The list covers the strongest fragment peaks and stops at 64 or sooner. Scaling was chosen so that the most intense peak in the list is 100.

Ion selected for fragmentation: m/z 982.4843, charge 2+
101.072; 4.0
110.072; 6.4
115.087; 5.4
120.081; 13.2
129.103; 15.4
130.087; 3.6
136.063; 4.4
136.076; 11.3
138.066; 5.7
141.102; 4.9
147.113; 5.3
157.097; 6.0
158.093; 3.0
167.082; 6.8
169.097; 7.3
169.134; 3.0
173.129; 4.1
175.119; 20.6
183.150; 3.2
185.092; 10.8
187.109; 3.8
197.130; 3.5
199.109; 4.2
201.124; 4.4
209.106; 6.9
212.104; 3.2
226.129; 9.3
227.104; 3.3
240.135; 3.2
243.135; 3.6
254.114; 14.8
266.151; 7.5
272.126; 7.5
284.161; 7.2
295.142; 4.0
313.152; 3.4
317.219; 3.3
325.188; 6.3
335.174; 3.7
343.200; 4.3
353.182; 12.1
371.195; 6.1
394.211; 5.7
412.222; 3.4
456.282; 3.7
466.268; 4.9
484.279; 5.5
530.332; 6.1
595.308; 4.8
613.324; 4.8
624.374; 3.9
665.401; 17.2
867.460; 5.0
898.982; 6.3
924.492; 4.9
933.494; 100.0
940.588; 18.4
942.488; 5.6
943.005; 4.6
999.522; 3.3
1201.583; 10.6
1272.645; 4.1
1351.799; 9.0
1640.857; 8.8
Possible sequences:
1) S(ph)RPASIYLESDLTYLR, probability 90%
Precursor error: +4.5 ppm | Bond coverage: 6 of 15 | Taxon: Neurospora crassa
Annotation:
mz,ion
175.119,y1
665.401,y5
867.460,y7
1272.645,y10
1640.857,y14
898.982,y15^2+
158.093,y1-NH3
226.129,b2-H3PO4
999.522,b9-H3PO4
1201.583,b11-H3PO4
933.494,p-H3PO4^2+
136.076,immonium Y

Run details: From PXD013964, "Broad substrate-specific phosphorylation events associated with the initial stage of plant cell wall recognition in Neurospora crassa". The sample under study is from Neurospora crassa. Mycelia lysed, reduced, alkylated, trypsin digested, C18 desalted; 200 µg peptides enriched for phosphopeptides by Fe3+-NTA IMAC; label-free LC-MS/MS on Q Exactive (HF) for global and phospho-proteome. Conditions of this sample: strain: FGSC 2489; genotype: wild type; medium: Vogel's salts, pre-grown on 2% sucrose; treatment: D-galacturonic acid + L-rhamnose; dose: 1 mM each; time: 2 minute; extract: IMAC phosphopeptide enrichment. Digestion enzyme: trypsin.